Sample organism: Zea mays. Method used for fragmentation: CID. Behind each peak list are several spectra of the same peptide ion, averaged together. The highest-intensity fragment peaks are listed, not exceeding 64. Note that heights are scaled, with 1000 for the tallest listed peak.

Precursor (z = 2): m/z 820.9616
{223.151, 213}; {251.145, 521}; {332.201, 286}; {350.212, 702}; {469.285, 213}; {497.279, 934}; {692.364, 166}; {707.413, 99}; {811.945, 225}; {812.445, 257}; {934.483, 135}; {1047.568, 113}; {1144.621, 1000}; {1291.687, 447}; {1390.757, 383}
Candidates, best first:
1. HLVFPLLEFLQER 99%
Formula: C79H121N19O19; Calculated mass: 1639.9086 Da; Share of listed intensity explained: 100%; Bond coverage: 6 of 12; Order not fixed by the main ion series: H1-L2, L7-E8, F9-R13
Fragment annotation: 223.151 is a2 | 251.145 is b2 | 332.201 is b3-H2O | 350.212 is b3 | 469.285 is a4 | 497.279 is b4 | 692.364 is y5 | 707.413 is b6 | 811.945 is parent-H2O++ | 812.445 is parent-NH3++ | 934.483 is y7 | 1047.568 is y8 | 1144.621 is y9 | 1291.687 is y10 | 1390.757 is y11